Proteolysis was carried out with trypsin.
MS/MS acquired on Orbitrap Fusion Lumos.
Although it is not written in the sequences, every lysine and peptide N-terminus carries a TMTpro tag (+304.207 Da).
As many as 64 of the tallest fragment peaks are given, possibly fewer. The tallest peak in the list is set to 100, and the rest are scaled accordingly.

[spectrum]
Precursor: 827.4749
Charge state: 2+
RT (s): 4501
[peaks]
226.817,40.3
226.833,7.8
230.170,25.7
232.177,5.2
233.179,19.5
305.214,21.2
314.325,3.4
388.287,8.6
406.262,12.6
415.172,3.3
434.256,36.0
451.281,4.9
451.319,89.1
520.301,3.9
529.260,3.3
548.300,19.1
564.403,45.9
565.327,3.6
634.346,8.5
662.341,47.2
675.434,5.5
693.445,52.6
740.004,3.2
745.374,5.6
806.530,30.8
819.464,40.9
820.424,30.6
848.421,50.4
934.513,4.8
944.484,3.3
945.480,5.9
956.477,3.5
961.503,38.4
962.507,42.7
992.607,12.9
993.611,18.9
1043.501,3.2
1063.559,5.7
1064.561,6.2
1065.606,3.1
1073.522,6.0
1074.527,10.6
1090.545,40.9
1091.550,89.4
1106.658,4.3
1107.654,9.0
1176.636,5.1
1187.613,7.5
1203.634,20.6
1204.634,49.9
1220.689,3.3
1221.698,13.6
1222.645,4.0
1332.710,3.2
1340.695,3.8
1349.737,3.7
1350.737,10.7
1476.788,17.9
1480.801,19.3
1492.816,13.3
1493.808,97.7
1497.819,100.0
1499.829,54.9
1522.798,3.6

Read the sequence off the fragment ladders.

The precursor is at m/z 827.4749, its charge is 2+, and its neutral mass is 1652.935 Da.

Beginning at water plus a proton (19.018), read the y ions from the C-terminus:
y1 451.319: +432.301 = K(+304.21)
y2 564.403: +113.084 = L/I
y3 693.445: +129.042 = E
y4 806.530: +113.085 = L/I
y5 992.607: +186.077 = W
y6 1106.658: +114.051 = N
y7 1220.689: +114.031 = N
The gap from the last y ion to the whole peptide (MH+) is 433.25, which corresponds to E with the terminal +304.21

b ladder, starting at 1.007 for a proton, read from the N-terminus:
b1 434.256: +433.249 = E with the terminal +304.21
b2 548.300: +114.044 = N
b3 662.341: +114.041 = N
b4 848.421: +186.080 = W
b5 961.503: +113.082 = L/I
b6 1090.545: +129.042 = E
b7 1203.634: +113.089 = L/I
From the last b ion to the whole peptide (MH+ - H2O): 432.30 = K(+304.21)

The sequence assigned to this spectrum is ENNWLEIK, and its computed mass is 1652.938 Da. The mass differences alone cannot distinguish L from I.

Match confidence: very high
Fragment matches: cleaved tag 305.214, a1 406.262, NNW internal 415.172, b1 434.256, y1 451.319, a2 520.301, b2 548.300, y2 564.403, a3 634.346, b3 662.341, y3-H2O 675.434, y3 693.445, y4 806.530, a4 820.424, b4 848.421, b5-NH3 944.484, b5 961.503, b5 M+1 962.507, y5 992.607, b6-NH3 1073.522, b6 1090.545, y6 1106.658, b7 1203.634, y7 1220.689